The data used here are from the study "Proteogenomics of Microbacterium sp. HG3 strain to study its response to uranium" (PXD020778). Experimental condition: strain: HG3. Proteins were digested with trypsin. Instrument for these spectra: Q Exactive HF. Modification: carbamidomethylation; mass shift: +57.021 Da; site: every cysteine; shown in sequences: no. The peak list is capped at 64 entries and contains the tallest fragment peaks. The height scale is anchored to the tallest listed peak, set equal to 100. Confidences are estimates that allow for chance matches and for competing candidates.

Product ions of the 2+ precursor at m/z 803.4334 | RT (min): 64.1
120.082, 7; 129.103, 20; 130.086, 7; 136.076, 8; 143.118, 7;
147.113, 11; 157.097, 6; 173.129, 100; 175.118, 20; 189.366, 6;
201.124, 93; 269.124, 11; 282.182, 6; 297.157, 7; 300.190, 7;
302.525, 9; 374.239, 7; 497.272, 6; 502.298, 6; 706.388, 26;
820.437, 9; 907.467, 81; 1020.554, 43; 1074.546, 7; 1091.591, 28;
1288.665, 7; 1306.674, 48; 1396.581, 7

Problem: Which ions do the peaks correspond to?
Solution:
120.082  imm F
129.103  y1-H2O
130.086  y1-NH3
147.113  y1
157.097  int(VG)
173.129  a2
201.124  b2
282.182  b3-H2O
300.190  b3
374.239  y3
497.272  b6-H2O
502.298  y4
706.388  y6
820.437  y7
907.467  y8
1020.554  y9
1074.546  y10-NH3
1091.591  y10
1288.665  y13-H2O
1306.674  y13

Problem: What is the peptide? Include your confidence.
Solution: SLVGGTAISNGFQNLK, 99%

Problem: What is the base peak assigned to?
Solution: The peak at m/z 173.129 belongs to a2, i.e. the first 2 residues (SL), charge 1+, minus CO.